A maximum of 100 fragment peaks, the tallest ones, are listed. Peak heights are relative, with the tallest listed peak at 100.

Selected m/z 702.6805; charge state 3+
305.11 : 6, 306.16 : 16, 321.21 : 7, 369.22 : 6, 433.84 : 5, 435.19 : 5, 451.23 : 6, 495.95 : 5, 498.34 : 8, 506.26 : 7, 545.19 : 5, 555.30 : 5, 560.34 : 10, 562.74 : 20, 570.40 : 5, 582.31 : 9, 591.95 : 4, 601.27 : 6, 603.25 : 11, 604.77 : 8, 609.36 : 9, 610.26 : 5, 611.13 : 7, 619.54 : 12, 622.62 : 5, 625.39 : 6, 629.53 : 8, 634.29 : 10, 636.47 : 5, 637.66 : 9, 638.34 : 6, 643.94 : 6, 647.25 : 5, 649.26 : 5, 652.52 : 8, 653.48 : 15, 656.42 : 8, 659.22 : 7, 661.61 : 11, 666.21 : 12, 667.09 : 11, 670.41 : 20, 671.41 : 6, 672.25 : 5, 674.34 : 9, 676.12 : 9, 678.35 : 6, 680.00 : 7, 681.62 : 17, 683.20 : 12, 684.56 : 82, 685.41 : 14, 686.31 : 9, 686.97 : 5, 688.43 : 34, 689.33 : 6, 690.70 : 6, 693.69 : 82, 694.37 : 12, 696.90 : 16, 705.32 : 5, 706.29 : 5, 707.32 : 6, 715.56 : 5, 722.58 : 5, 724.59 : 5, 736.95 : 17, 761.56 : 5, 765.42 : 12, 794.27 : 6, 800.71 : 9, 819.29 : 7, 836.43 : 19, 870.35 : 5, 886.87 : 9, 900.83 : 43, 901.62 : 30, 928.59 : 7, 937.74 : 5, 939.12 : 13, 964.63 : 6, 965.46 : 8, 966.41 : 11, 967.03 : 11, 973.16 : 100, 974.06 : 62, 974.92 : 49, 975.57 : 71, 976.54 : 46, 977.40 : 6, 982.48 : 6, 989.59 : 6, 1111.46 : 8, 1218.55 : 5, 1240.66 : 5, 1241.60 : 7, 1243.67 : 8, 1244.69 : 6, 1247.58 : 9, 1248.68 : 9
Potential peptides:
#1 [+304.2071]-K[+304.2071]EEEC[+45.9877]QAGAAEMR	0.99
Theoretical neutral mass: 2105.0201 Da
Error: -0.2 ppm
Explained intensity: 17%
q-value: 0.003
Protein: CDK5 regulatory subunit-associated protein 3 (CDK5RAP3, Q96JB5)
Residues: 146-158
Precursor neutral mass: 2105.020 Da
Peak annotations: y2 306.16, y3 435.19, y4 506.26, y5-NH3 560.34, b4 2+ 562.74, y6 634.29, b5 2+ 637.66, precursor-H2O 3+ 696.90, y7 705.32, b7 2+ 736.95, b8 2+ 765.42, b9 2+ 800.71, b10 2+ 836.43, b11 2+ 900.83, b12 2+ 966.41, y9 982.48, y10 1111.46

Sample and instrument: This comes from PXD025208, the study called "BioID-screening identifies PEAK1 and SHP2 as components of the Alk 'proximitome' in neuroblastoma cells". The sample was prepared from Homo sapiens. Digestion: trypsin. MS2 spectra: CID, acquired on Orbitrap Fusion Lumos. Fragment tolerance: 0.5 m/z.